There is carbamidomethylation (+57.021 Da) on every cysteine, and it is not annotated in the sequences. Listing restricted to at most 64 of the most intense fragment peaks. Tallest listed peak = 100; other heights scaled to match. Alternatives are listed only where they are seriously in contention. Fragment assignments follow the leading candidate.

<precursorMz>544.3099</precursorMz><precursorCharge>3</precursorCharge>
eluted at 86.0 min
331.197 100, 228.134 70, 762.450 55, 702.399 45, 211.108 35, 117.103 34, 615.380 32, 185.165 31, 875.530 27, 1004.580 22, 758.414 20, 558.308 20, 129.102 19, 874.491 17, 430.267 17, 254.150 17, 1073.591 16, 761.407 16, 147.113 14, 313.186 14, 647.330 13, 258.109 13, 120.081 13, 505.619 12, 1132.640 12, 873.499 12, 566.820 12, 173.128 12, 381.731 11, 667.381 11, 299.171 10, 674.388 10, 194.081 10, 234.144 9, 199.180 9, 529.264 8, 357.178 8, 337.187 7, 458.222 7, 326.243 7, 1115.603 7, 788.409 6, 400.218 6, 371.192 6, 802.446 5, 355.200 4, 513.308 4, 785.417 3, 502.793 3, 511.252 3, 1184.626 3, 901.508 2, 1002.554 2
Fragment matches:
147.113 y1
234.144 y2
331.197 y3
430.267 y4
615.380 y6
762.450 y7
381.731 y7 2+
875.530 y8
1004.580 y9
502.793 y9 2+
1132.640 y10
566.820 y10 2+
702.399 y13 2+
228.134 b2
299.171 b3
400.218 b4
129.102 y1-H2O
313.186 y3-H2O
1115.603 y10-NH3
558.308 y10-NH3 2+
211.108 b2-NH3
1184.626 b11-NH3
258.109 internal-QE
357.178 internal-VQE
371.192 internal-QEI
458.222 internal-TVQE
120.081 imm. F
Candidate: VQATVQEIFGKVPSK (99%)
Formula: C74H123N19O22; Theoretical neutral mass: 1629.9090 Da; Mass error: -0.7 ppm; Source protein: Heat shock protein hsp-6 (hsp-6, P11141); Location: 374-388; Measured neutral mass: 1629.908 Da

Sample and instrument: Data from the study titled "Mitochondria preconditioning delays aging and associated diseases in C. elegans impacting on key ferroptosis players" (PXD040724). Sampled organism(s): Caenorhabditis elegans. Conditions of this sample: material: whole worms; extract: tryptic digest of worm lysate. Proteolysis was carried out with trypsin. Acquired on Q Exactive.